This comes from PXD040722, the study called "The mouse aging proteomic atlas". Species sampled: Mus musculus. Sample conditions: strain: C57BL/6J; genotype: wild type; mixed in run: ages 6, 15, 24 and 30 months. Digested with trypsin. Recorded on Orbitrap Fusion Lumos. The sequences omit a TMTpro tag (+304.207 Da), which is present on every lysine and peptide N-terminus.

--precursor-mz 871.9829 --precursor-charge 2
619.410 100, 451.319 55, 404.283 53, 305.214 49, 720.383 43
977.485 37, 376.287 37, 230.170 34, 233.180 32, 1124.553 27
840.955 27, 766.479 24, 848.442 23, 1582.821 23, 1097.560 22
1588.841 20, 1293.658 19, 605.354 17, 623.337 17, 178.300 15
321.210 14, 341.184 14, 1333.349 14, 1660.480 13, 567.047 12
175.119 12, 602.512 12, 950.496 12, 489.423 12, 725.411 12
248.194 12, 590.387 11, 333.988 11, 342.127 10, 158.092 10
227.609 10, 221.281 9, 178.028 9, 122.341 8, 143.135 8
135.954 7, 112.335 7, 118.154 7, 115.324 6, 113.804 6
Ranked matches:
1) VNSDQEFPAK (confidence 99%)
Molecular formula: C65[13C]14H125N15[15N]4O24; Calculated mass: 1741.9496 Da; Intensity explained: 50%; Bonds covered: 7 of 9; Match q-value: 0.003; From protein: Collagen alpha-5(VI) chain (Col6a5, A6H584)
Peak assignments:
- tag ion, 305.21
- a1, 376.29
- b1, 404.28
- y1, 451.32
- b3, 605.35
- y3, 619.41
- b4, 720.38
- y4, 766.48
- b5, 848.44
- b6, 977.49
- b7, 1124.55